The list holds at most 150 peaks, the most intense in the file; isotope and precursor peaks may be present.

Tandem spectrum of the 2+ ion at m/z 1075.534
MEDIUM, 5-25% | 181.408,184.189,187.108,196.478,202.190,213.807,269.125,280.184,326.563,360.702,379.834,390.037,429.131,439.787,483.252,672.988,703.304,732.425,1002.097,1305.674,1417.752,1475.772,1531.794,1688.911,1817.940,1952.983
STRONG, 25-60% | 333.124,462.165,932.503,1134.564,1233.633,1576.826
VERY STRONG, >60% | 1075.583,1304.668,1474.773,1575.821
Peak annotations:
732.425,y6
932.503,y8 +AE
1134.564,y10 +SD
1233.633,y11 +V
1304.668,y12 +A
1417.752,y13 +I
1474.773,y14 +G
1575.821,y15 +T
1688.911,y16 +I
1817.940,y17 +E
333.124,b3 +M(ox)GQ
462.165,b4 +E
269.125,b3-CH4SO
187.108,int(VS)
1305.674,y12 isotope
1475.772,y14 isotope
1576.826,y15 isotope
Peptide: M(ox)GQEITGIAVSDAETLETIR, very strong
Mods: oxidation on M1 | Formula: C89H152N24O35S | Monoisotopic mass: 2149.0573 Da | Matched intensity: 71% | Species: Chlorobaculum tepidum | Measured neutral mass: 2149.053 Da

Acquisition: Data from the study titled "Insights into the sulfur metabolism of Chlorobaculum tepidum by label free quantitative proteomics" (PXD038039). Sampled organism(s): Chlorobaculum tepidum TLS. The proteins were cleaved with trypsin. These are HCD spectra.